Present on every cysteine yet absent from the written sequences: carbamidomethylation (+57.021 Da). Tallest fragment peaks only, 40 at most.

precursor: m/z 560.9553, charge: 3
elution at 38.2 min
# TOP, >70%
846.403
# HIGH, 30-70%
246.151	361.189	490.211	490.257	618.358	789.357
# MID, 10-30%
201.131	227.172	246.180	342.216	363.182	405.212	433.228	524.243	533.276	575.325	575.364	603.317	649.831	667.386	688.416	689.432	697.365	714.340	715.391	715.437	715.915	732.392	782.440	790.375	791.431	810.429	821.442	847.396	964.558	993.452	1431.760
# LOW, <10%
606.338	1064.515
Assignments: 227.172 -> b2+, 246.151 -> y2+, 361.189 -> y3+, 490.211 -> y4+, 524.243 -> y10-NH3++, 603.317 -> y5+, 688.416 -> b7+, 714.340 -> y6-H2O+, 789.357 -> y7+, 846.403 -> y8+, 847.396 -> y8+ iso1, 993.452 -> y9+, 1064.515 -> y10+
Best hit: ILVYGAAFGGELEDAR (very high, 99%)
Calculated mass: 1679.8519 Da; Precursor error: -4.6 ppm; Backbone bonds with an ion: 9 of 15; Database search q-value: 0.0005; Organism: Corchorus olitorius; Order not fixed by the main ion series: V3-A6, G10-E11, A15-R16

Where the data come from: The sample was obtained from Corchorus olitorius. The sample: strain: O-4; material: seedling. The proteins had been digested by trypsin. What were the spectra measured on? TripleTOF 6600.